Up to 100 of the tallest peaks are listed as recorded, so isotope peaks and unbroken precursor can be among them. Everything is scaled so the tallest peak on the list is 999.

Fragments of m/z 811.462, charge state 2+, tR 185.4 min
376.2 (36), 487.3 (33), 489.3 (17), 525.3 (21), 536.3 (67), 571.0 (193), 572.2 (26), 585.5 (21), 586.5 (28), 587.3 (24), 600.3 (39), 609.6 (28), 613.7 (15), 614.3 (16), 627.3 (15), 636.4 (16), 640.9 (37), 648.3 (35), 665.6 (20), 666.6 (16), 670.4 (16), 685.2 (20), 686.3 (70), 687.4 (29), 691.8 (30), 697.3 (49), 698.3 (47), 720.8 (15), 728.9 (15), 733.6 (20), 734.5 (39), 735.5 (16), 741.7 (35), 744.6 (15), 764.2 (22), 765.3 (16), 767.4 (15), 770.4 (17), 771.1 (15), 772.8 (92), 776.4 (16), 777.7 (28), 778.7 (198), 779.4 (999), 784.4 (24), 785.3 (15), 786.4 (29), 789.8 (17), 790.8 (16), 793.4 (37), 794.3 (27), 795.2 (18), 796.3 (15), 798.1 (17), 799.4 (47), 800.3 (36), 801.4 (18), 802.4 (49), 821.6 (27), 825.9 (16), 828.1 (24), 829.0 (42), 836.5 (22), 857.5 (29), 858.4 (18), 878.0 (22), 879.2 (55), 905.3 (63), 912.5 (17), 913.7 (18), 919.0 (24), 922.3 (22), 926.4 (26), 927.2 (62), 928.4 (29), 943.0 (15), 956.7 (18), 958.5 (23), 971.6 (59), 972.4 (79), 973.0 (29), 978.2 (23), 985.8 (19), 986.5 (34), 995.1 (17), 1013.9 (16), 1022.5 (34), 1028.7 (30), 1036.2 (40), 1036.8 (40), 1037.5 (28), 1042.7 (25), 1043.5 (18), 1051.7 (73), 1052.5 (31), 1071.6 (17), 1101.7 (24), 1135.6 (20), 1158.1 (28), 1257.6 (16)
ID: (tmt)-AWLWAEM(ox)LK(tmt)
Chance of being right: 0.90
Chemical formula: C72[13C]8H122N14[15N]2O17S
Calculated monoisotopic mass: 1620.9104 Da
Bonds covered: 6 of 8
Protein match: THO complex subunit 6 (THOC6, Q86W42)
Taxon: Homo sapiens
Observed mass: 1620.909 Da
Labelled peaks:
y1 +K(tmt)	376.2
y5	836.5
y6 +W	1022.5
b2 +(tmt)-AW	487.3
b3 +L	600.3
b4 +W	786.4
b5 +A	857.5
b6 +E	986.5
b5 13C	858.4

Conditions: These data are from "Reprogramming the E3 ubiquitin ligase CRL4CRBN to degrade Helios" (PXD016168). The sample comes from Homo sapiens. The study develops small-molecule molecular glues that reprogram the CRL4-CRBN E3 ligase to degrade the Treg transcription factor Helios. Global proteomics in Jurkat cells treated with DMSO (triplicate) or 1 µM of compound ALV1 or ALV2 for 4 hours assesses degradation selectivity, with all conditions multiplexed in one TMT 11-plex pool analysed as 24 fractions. Experimental condition: run type: fraction series; strain: Jurkat; material: cells; health: T-cell acute lymphoblastic leukemia cell line; time: 4 hours; tmt channels: vehicle (DMSO) x3, ALV1 1 µM, ALV2 1 µM; fraction: 4. The protease here was trypsin. Fragment spectra were generated by CID and measured on Orbitrap Fusion Lumos. The fragment scans are low resolution (about ±0.5 m/z).